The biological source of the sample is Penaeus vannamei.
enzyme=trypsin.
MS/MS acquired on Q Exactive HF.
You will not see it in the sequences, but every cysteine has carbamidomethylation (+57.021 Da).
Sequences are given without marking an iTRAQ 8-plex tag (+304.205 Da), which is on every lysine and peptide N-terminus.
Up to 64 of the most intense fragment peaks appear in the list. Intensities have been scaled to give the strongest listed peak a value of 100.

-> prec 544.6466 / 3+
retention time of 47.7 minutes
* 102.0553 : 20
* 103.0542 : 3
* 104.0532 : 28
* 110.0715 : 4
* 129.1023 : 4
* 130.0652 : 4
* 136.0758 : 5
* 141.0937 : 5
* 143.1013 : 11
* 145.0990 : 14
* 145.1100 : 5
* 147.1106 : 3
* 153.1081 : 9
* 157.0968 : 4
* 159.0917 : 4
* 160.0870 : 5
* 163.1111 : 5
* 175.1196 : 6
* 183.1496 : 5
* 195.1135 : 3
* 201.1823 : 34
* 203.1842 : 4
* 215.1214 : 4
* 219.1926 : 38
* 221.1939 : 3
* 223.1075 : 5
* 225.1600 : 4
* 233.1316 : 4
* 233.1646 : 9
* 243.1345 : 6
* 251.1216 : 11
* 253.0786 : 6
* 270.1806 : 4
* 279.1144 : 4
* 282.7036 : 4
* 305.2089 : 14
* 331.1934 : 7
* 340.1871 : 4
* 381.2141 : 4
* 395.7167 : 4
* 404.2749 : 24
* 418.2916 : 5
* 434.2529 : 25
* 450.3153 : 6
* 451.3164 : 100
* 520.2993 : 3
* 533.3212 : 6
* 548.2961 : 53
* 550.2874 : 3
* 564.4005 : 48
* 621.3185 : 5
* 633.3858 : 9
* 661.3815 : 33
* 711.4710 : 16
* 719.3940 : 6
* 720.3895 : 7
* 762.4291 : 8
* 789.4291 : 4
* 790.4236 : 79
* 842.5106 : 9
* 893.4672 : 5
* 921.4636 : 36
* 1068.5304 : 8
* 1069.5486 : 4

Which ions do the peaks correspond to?
imm E at 102.0553 | imm M at 104.0532 | internal-LE at 243.1345 | internal-MF-CO at 251.1216 | internal-MF at 279.1144 | y2²⁺ at 282.7036 | cleaved tag at 305.2089 | b1 at 434.2529 | y1 at 451.3164 | a2 at 520.2993 | b2 at 548.2961 | y2 at 564.4005 | a3 at 633.3858 | b3 at 661.3815 | y3 at 711.4710 | a4 at 762.4291 | b4 at 790.4236 | y4 at 842.5106 | a5 at 893.4672 | b5 at 921.4636 | b6 at 1068.5304

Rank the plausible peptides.
ENLEMFLK (confident, 99%)